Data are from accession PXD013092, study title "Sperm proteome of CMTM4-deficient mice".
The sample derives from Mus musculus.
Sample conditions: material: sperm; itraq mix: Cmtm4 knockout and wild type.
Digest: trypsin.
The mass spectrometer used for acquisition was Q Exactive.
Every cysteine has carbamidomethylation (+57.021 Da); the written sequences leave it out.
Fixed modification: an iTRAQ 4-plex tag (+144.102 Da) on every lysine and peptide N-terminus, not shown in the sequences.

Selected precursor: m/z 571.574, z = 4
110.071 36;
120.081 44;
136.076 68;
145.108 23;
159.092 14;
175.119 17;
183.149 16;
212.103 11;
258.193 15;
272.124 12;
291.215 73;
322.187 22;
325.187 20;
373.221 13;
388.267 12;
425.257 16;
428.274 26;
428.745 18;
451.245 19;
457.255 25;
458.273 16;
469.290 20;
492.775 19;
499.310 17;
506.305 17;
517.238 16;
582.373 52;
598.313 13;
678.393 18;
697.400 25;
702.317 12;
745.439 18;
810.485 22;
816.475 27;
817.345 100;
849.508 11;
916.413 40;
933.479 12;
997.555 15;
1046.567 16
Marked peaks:
mz,ion
291.215,y1 +K
428.274,y2 +H
499.310,y3 +A
428.745,y6++ +PM(+15.99)L
457.255,y7++ +G
492.775,y8++ +A
258.193,b1 +I
469.290,b3 +PN
582.373,b4 +I
745.439,b5 +Y
816.475,b6 +A
849.508,y7-CH4SO
425.257,y7-CH4SO++
212.103,int PN
272.124,int GDV
322.187,int LAH
325.187,int PNI
110.071,imm H
136.076,imm Y
145.108,tag ion
Proposed sequence: IPNIYAIGDVVAGPM(+15.99)LAHK
Confidence: 0.99
Calculated mass: 2282.2700 Da
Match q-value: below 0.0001
Protein: Dihydrolipoyl dehydrogenase, mitochondrial (Dld, O08749)
Protein's organism: Mus musculus
Observed mass: 2282.267 Da